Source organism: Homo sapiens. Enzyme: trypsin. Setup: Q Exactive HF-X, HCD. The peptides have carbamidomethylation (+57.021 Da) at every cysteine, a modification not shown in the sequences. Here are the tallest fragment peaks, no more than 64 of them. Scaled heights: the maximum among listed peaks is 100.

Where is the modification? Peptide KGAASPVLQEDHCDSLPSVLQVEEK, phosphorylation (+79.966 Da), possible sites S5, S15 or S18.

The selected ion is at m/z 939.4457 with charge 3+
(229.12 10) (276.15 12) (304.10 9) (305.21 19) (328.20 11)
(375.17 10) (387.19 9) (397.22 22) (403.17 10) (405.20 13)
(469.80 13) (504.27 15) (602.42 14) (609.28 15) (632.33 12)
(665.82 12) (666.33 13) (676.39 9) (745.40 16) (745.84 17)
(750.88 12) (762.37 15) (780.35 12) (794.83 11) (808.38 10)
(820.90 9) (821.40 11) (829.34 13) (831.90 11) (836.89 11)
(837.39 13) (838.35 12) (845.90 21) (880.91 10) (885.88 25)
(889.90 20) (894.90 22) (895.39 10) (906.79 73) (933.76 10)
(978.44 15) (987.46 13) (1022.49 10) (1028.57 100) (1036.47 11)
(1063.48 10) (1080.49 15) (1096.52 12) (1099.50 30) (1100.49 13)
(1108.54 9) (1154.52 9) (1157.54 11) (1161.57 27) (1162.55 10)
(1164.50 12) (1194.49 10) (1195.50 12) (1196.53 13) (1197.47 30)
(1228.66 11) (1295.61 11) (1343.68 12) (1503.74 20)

Modification at S5 explains y20++ at 1161.57, y11 at 1228.66 and y13 at 1503.74; modification at S15 does not. Judged by y9 at 1028.57, y20++ at 1161.57 and y13 at 1503.74, the fit is to S5 and not to S18. The residue carrying it is S5: KGAAS[+79.9663]PVLQEDHCDSLPSVLQVEEK.

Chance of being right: 0.99
Peak annotations:
mz,ion
229.12,internal VE
276.15,y2
328.20,b4
387.19,y3-H2O
397.22,b5-H3PO4
405.20,y3
504.27,y4
632.33,y5
745.40,y6
745.84,b14-H3PO4++
794.83,b14++
820.90,y14++
821.40,y14++ isotope
829.34,b15-H2O++
838.35,b15++
845.90,b16-H3PO4++
885.88,b16-H2O++
894.90,b16++
906.79,precursor-H3PO4+++
933.76,precursor-NH3+++
987.46,b19-H3PO4++
1028.57,y9
1036.47,b19++
1161.57,y20++
1228.66,y11
1295.61,y24-H3PO4++
1503.74,y13